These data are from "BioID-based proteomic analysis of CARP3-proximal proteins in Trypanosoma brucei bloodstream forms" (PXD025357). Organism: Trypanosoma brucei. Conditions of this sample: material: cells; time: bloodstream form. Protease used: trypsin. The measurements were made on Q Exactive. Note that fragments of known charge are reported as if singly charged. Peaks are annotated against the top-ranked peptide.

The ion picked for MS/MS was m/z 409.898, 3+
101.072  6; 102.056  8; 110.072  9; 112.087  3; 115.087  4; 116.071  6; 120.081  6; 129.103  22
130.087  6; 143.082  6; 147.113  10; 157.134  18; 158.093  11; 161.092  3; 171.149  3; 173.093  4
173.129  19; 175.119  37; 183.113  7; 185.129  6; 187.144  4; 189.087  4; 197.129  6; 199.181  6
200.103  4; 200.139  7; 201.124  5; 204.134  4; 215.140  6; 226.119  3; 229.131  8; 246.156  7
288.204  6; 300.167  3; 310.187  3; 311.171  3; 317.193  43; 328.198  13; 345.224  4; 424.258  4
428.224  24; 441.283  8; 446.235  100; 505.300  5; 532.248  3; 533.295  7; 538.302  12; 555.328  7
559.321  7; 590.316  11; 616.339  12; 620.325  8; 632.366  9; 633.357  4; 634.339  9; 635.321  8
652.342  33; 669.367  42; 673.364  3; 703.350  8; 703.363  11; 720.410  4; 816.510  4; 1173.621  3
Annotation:
175.119: y1
246.156: y2
317.193: y3
446.235: y4
559.321: y5
673.364: y6
200.139: b2
328.198: b3
441.283: b4
555.328: b5
669.367: b6
158.093: y1-NH3
229.131: y2-NH3
300.167: y3-NH3
428.224: y4-H2O
183.113: b2-NH3
310.187: b3-H2O
311.171: b3-NH3
424.258: b4-NH3
538.302: b5-NH3
652.342: b6-NH3
115.087: internal-AA-CO
143.082: internal-AA
200.103: internal-AQ
101.072: Q immonium
102.056: E immonium
112.087: R-NH3 immonium
Proposed peptide: KAQLNNIEAAR (prob. 99%)
Elemental formula: C51H90N18O17; Monoisotopic mass: 1226.6731 Da; Cleavages seen: 9 of 10; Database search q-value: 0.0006; Protein: T-complex protein 1 subunit gamma (Tb08.28L1.90, Q57YZ8); Location: 21-31; Species: Trypanosoma brucei; Precursor neutral mass: 1226.672 Da; Order taken from the database: K1-A2